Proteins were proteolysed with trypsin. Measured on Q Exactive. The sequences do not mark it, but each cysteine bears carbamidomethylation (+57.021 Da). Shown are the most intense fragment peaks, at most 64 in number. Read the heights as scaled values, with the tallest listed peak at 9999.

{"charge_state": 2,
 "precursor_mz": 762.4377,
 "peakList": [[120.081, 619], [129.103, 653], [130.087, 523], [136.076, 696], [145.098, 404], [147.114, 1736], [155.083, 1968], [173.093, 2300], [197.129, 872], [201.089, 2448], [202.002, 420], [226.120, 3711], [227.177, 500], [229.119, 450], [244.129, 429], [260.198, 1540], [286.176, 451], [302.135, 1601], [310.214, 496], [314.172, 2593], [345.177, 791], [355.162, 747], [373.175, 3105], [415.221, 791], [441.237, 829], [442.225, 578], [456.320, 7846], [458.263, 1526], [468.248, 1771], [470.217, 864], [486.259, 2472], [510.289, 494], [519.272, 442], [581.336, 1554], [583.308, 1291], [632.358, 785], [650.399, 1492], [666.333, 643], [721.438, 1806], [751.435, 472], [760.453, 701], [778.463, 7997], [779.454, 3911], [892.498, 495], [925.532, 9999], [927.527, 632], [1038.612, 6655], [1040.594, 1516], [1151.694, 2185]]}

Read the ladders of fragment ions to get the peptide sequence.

The 2+ precursor ion, m/z 762.4377, has neutral mass 1522.861 Da.

From the C-terminus, the y series, with water plus one proton (19.018) as its origin:
y1 147.114: +128.096 = K
y2 260.198: +113.084 = L/I
y4 456.320: +196.122 = a gap that could be P + V
y6 650.399: +194.079 = a gap that could be G + H
y7 721.438: +71.039 = A
y8 778.463: +57.025 = G
y9 925.532: +147.069 = F
y10 1038.612: +113.080 = L/I
y11 1151.694: +113.082 = L/I
Whole peptide (MH+) minus the last y ion: 372.17 = a mass that would fit W + W

In the b series, reading runs from the N-terminus and begins at a proton (1.007):
b2 173.093: +172.086 = a gap that could be A + T
b3 244.129: +71.036 = A
b4 373.175: +129.046 = E
b5 486.259: +113.084 = L/I

Together the steps give [172.086]AELLFGA[194.079][196.122]LK, with each open stretch written as its mass. Read L as L or I.

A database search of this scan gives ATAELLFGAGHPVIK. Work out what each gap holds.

AT weighs 172.085, for the gap of 172.086.
GH weighs 194.080, for the gap of 194.079.
PV weighs 196.121, for the gap of 196.122.
Total: 1522.851 Da calculated, 1522.861 Da from the precursor.

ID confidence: secure
Fragment ions: 925.532 y9; 778.463 y8; 456.320 y4; 1038.612 y10; 226.120 b3-H2O; 373.175 b4; 314.172 int. AEL; 486.259 b5; 201.089 int. AE; 173.093 b2; 1151.694 y11; 155.083 b2-H2O; 721.438 y7; 468.248 b5-H2O; 147.114 y1; 302.135 int. TAE; 581.336 b6-H2O; 260.198 y2; 458.263 a5; 650.399 y6; 583.308 b12 2+; 197.129 int. PV; 345.177 a4; 415.221 int. TAEL; 632.358 y12-NH3 2+; 355.162 b4-H2O; 129.103 y1-H2O; 120.081 Imm-F; 130.087 y1-NH3; 227.177 int. LL; 310.214 int. PVI; 244.129 b3; 145.098 a2